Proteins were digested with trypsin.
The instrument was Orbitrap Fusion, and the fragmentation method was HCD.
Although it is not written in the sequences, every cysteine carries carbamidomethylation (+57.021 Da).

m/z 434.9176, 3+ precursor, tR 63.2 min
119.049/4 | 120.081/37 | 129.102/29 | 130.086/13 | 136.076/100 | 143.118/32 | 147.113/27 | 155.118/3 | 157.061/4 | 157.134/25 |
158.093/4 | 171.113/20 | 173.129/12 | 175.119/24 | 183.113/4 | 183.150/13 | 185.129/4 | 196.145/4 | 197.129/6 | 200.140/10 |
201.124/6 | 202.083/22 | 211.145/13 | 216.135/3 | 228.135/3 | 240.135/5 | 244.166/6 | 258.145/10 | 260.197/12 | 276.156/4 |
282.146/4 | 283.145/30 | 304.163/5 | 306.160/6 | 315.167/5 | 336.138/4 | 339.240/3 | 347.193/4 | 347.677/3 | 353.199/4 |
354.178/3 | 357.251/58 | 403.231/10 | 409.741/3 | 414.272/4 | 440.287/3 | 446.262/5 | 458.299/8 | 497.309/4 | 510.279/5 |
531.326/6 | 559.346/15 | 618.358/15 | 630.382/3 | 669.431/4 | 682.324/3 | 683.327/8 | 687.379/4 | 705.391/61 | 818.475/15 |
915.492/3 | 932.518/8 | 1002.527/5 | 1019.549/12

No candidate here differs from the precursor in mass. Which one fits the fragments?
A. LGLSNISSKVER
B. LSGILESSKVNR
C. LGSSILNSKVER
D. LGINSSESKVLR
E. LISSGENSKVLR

Answer: A
Matching b and y ions: 13 for A, 4 for B, 7 for C, 6 for D and 1 for E.

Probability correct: 99%
Matched peaks: 143.118: a2; 158.093: y1-NH3; 171.113: b2; 175.119: y1; 240.135: int(GLS-H2O); 258.145: int(GLS); 304.163: y2; 315.167: int(LSN); 353.199: y6^2+; 403.231: y3; 409.741: y7^2+; 510.279: y9^2+; 531.326: y4; 618.358: y5; 687.379: y6-H2O; 705.391: y6; 818.475: y7; 915.492: y8-NH3; 932.518: y8; 1002.527: y9-NH3; 1019.549: y9